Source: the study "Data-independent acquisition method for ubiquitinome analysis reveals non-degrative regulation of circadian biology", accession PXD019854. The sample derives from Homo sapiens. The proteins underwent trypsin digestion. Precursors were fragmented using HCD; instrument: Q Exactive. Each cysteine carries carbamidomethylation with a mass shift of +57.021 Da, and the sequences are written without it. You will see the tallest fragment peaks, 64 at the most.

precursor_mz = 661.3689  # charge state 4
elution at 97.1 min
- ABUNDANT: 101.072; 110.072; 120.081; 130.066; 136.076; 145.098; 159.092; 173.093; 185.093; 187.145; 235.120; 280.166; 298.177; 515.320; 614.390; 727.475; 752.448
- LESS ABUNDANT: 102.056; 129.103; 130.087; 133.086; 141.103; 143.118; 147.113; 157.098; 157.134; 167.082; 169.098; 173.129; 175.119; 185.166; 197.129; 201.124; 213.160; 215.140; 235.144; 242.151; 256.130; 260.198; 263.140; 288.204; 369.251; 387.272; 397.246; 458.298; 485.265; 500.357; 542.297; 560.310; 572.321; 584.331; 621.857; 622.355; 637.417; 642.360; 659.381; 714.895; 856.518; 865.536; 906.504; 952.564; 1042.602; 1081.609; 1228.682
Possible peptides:
  TAPSIVYVPHIHVWWEIVGPTLK 0.99
Precursor mass error: +1.7 ppm
Matched intensity: 76%
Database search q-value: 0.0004
Species: Homo sapiens
Precursor neutral mass: 2641.446 Da
Annotation:
| m/z | ion |
|---|---|
| 102.06 | immonium E |
| 110.07 | immonium H |
| 129.10 | y1-H2O |
| 130.09 | y1-NH3 |
| 136.08 | immonium Y |
| 141.10 | int. AP-CO |
| 145.10 | a2 |
| 147.11 | y1 |
| 157.10 | int. VG |
| 159.09 | immonium W |
| 167.08 | int. PS-H2O |
| 169.10 | int. AP |
| 173.09 | b2 |
| 173.13 | int. SI-CO |
| 185.09 | int. PS |
| 185.17 | int. IV-CO |
| 187.15 | int. TL-CO |
| 197.13 | int. VP |
| 201.12 | int. SI |
| 213.16 | int. IV |
| 215.14 | int. TL |
| 235.12 | int. PH |
| 235.14 | int. VY-CO |
| 242.15 | a3 |
| 256.13 | int. APS |
| 260.20 | y2 |
| 263.14 | int. VY |
| 280.17 | int. PSI-H2O |
| 298.18 | int. PSI |
| 397.25 | int. PSIV |
| 458.30 | y4 |
| 485.27 | int. PHIH |
| 515.32 | y5 |
| 560.31 | int. PSIVY |
| 572.32 | y14³⁺ |
| 584.33 | int. PHIHV |
| 614.39 | y6 |
| 659.38 | int. PSIVYV |
| 727.48 | y7 |
| 856.52 | y8 |
| 906.50 | y15²⁺ |
| 1042.60 | y9 |
| 1228.68 | y10 |
Likely co-fragmented peptide: AAVESLGFILFR/2 at m/z 661.88, with y1 175.12, y6 752.45, y7 865.54, y8 952.56, y9 1081.61